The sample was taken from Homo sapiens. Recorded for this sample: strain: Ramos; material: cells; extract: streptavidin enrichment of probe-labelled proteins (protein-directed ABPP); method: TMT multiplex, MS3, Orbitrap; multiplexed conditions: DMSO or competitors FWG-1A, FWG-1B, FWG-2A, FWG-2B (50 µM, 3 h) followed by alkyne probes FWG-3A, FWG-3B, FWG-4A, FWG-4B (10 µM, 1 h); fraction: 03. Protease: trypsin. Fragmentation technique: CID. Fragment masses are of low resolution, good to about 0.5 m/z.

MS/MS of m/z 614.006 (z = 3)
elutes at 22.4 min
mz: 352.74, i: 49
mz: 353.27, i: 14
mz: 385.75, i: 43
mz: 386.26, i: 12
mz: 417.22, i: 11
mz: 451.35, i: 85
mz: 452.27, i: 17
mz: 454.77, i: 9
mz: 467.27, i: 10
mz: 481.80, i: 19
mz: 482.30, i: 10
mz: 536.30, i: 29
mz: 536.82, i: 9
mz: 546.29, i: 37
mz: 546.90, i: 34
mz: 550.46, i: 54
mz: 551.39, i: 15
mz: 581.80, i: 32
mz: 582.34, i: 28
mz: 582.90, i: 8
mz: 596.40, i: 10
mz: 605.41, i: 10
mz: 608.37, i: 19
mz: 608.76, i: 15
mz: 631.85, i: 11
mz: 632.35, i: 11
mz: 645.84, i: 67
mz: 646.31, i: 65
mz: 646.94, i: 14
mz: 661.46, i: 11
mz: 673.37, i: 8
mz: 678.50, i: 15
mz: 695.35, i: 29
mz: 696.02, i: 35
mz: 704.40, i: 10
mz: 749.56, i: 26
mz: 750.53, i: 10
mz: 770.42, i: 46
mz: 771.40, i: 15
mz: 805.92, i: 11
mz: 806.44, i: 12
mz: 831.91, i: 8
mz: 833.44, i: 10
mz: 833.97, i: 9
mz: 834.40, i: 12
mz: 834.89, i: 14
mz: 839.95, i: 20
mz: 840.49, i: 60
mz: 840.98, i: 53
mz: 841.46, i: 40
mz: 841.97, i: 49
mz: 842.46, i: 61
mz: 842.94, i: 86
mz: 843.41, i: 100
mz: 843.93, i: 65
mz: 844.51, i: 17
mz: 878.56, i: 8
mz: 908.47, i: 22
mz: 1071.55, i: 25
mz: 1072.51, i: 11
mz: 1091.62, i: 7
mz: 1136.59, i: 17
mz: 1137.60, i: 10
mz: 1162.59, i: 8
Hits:
  [+304.2071]-RQDEEEAQVK[+304.2071]: secure, 99%
Elemental formula: C65[13C]14H132N18[15N]4O27
Intensity explained: 33%
Bond coverage: 7 of 9
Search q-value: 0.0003
Order not fixed by the main ion series: R1-D3
Assignments:
mz: 352.74, i: 49, ann: b_3++
mz: 353.27, i: 14, ann: unknown
mz: 385.75, i: 43, ann: unknown
mz: 386.26, i: 12, ann: unknown
mz: 417.22, i: 11, ann: b_4++
mz: 451.35, i: 85, ann: y_1
mz: 452.27, i: 17, ann: y_1 isotope
mz: 454.77, i: 9, ann: unknown
mz: 467.27, i: 10, ann: unknown
mz: 481.80, i: 19, ann: b_5++
mz: 482.30, i: 10, ann: unknown
mz: 536.30, i: 29, ann: unknown
mz: 536.82, i: 9, ann: unknown
mz: 546.29, i: 37, ann: b_6++
mz: 546.90, i: 34, ann: unknown
mz: 550.46, i: 54, ann: y_2
mz: 551.39, i: 15, ann: y_2 isotope
mz: 581.80, i: 32, ann: b_7++
mz: 582.34, i: 28, ann: unknown
mz: 582.90, i: 8, ann: unknown
mz: 596.40, i: 10, ann: unknown
mz: 605.41, i: 10, ann: unknown
mz: 608.37, i: 19, ann: p-H2O+++
mz: 608.76, i: 15, ann: unknown
mz: 631.85, i: 11, ann: unknown
mz: 632.35, i: 11, ann: unknown
mz: 645.84, i: 67, ann: b_8++
mz: 646.31, i: 65, ann: unknown
mz: 646.94, i: 14, ann: unknown
mz: 661.46, i: 11, ann: y_3-NH3
mz: 673.37, i: 8, ann: unknown
mz: 678.50, i: 15, ann: y_3
mz: 695.35, i: 29, ann: b_9++
mz: 696.02, i: 35, ann: unknown
mz: 704.40, i: 10, ann: b_3
mz: 749.56, i: 26, ann: y_4
mz: 750.53, i: 10, ann: y_4 isotope
mz: 770.42, i: 46, ann: unknown
mz: 771.40, i: 15, ann: unknown
mz: 805.92, i: 11, ann: unknown
mz: 806.44, i: 12, ann: unknown
mz: 831.91, i: 8, ann: unknown
mz: 833.44, i: 10, ann: b_4
mz: 833.97, i: 9, ann: unknown
mz: 834.40, i: 12, ann: unknown
mz: 834.89, i: 14, ann: unknown
mz: 839.95, i: 20, ann: unknown
mz: 840.49, i: 60, ann: unknown
mz: 840.98, i: 53, ann: unknown
mz: 841.46, i: 40, ann: unknown
mz: 841.97, i: 49, ann: unknown
mz: 842.46, i: 61, ann: unknown
mz: 842.94, i: 86, ann: unknown
mz: 843.41, i: 100, ann: unknown
mz: 843.93, i: 65, ann: unknown
mz: 844.51, i: 17, ann: unknown
mz: 878.56, i: 8, ann: y_5
mz: 908.47, i: 22, ann: unknown
mz: 1071.55, i: 25, ann: unknown
mz: 1072.51, i: 11, ann: unknown
mz: 1091.62, i: 7, ann: b_6
mz: 1136.59, i: 17, ann: y_7
mz: 1137.60, i: 10, ann: y_7 isotope
mz: 1162.59, i: 8, ann: b_7